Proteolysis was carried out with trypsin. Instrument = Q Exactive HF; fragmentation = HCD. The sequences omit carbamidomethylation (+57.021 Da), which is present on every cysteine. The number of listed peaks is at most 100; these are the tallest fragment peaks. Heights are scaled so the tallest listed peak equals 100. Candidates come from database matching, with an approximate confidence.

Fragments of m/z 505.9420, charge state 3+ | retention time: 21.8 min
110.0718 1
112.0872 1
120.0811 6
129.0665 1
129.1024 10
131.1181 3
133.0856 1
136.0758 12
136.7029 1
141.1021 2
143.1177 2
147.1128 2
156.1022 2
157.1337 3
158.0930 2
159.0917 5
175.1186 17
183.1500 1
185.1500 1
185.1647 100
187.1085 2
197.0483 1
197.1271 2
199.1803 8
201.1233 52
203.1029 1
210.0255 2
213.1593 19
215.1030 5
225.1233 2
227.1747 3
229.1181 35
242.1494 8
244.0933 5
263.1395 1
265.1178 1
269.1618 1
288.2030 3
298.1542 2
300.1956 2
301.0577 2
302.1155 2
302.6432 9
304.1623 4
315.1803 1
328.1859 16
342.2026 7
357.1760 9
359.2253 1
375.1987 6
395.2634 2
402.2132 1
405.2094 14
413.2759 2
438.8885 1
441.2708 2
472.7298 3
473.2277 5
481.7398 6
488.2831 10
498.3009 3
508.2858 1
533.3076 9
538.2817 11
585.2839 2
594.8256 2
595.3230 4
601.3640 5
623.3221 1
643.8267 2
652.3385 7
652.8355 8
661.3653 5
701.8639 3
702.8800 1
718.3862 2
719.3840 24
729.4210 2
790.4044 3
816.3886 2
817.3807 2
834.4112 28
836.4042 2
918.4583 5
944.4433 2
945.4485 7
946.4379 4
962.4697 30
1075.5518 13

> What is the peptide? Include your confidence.
LVDIIQDWKTER
Estimated confidence: probable

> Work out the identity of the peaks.
112.0872 imm(R-17), 158.0930 y1-17, 159.0917 imm(W), 175.1186 y1, 185.1647 a2, 187.1085 VD-28 internal, 199.1803 II-28 internal, 201.1233 DI-28 internal, 213.1593 b2, 215.1030 VD internal, 227.1747 II internal, 229.1181 DI internal, 242.1494 IQ internal, 244.0933 QD internal, 300.1956 a3, 302.1155 DW internal, 304.1623 y2, 315.1803 WK internal, 328.1859 b3, 342.2026 DII internal, 357.1760 IQD internal, 405.2094 y3, 413.2759 a4, 441.2708 b4, 472.7298 y7-18^2, 473.2277 y7-17^2, 481.7398 y7^2, 533.3076 y4, 538.2817 y8^2, 594.8256 y9^2, 643.8267 y10-17^2, 652.3385 y10^2, 652.8355 y10^2 13C, 701.8639 y11^2, 719.3840 y5, 816.3886 y6-18, 817.3807 y6-17, 834.4112 y6, 945.4485 y7-17, 962.4697 y7, 1075.5518 y8

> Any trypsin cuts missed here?
Yes: after K9 (1 in all).